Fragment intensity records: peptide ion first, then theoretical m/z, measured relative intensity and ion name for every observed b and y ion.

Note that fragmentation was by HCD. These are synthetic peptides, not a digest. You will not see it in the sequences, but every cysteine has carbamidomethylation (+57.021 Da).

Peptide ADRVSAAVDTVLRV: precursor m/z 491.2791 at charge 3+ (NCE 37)
118.086 1.7% = y1, 187.071 1.1% = b2
243.674 0.9% = y4²⁺, 274.187 7.7% = y2
294.197 0.7% = y5²⁺, 300.659 2.1% = b6²⁺
336.177 2.3% = b7²⁺, 343.172 6.0% = b3
385.711 0.4% = b8²⁺, 387.271 53.3% = y3
442.241 2.3% = b4, 443.225 0.5% = b9²⁺
486.340 31.0% = y4, 493.749 0.9% = b10²⁺
529.273 8.5% = b5, 587.388 45.8% = y5
600.310 43.0% = b6, 671.347 100.0% = b7
677.875 0.4% = b13²⁺, 702.414 63.6% = y6
770.416 8.9% = b8, 801.483 6.5% = y7
872.520 0.8% = y8, 885.442 11.7% = b9
986.490 1.5% = b10

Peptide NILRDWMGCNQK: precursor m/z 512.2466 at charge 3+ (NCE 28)
147.113 3.3% = y1, 228.134 7.4% = b2
275.126 1.0% = y4²⁺, 275.171 1.0% = y2
303.637 2.5% = y5²⁺, 341.218 0.6% = b3
369.157 1.4% = y6²⁺, 389.214 3.7% = y3
399.716 0.4% = b6²⁺, 465.237 0.4% = b7²⁺
549.245 3.2% = y4, 597.761 6.8% = y9²⁺
606.266 38.8% = y5, 612.346 2.9% = b5
654.303 100.0% = y10²⁺, 710.845 8.5% = y11²⁺
737.307 6.7% = y6, 798.426 7.6% = b6
923.386 0.9% = y7, 929.466 1.0% = b7
1038.413 0.9% = y8

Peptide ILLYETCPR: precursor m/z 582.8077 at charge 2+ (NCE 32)
175.119 15.0% = y1, 227.175 84.3% = b2
272.172 7.3% = y2, 340.259 11.5% = b3
413.182 3.6% = y6²⁺, 432.202 5.8% = y3
469.724 1.6% = y7²⁺, 533.250 30.5% = y4
662.293 54.9% = y5, 825.356 94.4% = y6
938.440 100.0% = y7, 1051.524 14.8% = y8

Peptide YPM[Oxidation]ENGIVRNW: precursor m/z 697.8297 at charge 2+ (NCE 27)
205.097 2.2% = y1, 261.123 7.1% = b2
319.140 3.0% = y2, 408.159 3.1% = b3
475.241 13.7% = y3, 537.201 5.0% = b4
538.763 2.9% = b9²⁺, 567.772 6.4% = y9²⁺
574.310 13.8% = y4, 595.785 7.4% = b10²⁺
616.298 100.0% = y10²⁺, 651.244 3.0% = b5
687.394 3.6% = y5, 708.266 0.9% = b6
744.415 14.5% = y6, 821.350 2.1% = b7
858.458 16.2% = y7, 920.418 2.6% = b8
987.501 18.2% = y8, 1076.519 2.1% = b9
1134.536 15.1% = y9, 1190.562 0.9% = b10
1231.589 2.7% = y10

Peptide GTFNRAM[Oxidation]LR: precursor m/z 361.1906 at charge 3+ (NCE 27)
159.076 9.5% = b2, 175.119 5.8% = y1
288.203 2.5% = y2, 331.692 3.4% = y5²⁺
388.713 37.6% = y6²⁺, 435.238 1.8% = y3
462.248 100.0% = y7²⁺, 506.276 2.7% = y4
512.771 1.8% = y8²⁺